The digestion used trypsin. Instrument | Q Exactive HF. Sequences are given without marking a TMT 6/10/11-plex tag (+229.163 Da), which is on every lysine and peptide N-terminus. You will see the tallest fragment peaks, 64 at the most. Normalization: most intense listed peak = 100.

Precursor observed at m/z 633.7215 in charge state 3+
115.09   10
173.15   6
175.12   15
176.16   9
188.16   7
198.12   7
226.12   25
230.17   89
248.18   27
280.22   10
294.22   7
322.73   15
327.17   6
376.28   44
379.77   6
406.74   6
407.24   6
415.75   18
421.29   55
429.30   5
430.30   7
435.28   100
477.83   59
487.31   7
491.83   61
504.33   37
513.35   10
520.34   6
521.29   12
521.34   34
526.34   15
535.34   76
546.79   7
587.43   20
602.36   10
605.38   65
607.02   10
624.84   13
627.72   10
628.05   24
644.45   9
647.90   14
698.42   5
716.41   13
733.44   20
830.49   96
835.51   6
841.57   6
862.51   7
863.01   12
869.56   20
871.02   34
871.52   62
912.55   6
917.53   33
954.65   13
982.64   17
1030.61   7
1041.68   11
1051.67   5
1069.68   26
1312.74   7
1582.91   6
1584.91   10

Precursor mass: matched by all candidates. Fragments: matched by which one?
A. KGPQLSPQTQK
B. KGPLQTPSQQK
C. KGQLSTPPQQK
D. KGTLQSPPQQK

The answer is A. Matching b and y ions: 21 for A, 11 for B, 8 for C and 9 for D.

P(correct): 99%
Labelled peaks: PQ-CO internal 198.12; PQ internal 226.12; intact tag 230.17; b1^2+ 294.22; b2^2+ 322.73; PQT internal 327.17; y1 376.28; y5-H2O^2+ 406.74; y5-NH3^2+ 407.24; y5^2+ 415.75; b4^2+ 435.28; y2-NH3 487.31; b5^2+ 491.83; y2 504.33; b6-H2O^2+ 526.34; b6^2+ 535.34; b1 587.43; y3 605.38; prec-H2O^3+ 627.72; prec-NH3^3+ 628.05; b2 644.45; b8^2+ 647.90; b9^2+ 698.42; y4-NH3 716.41; y4 733.44; y5 830.49; a4 841.57; b4 869.56; y6 917.53; a5 954.65; b5 982.64; y7 1030.61; a6 1041.68; b6-H2O 1051.67; b6 1069.68; y10 1312.74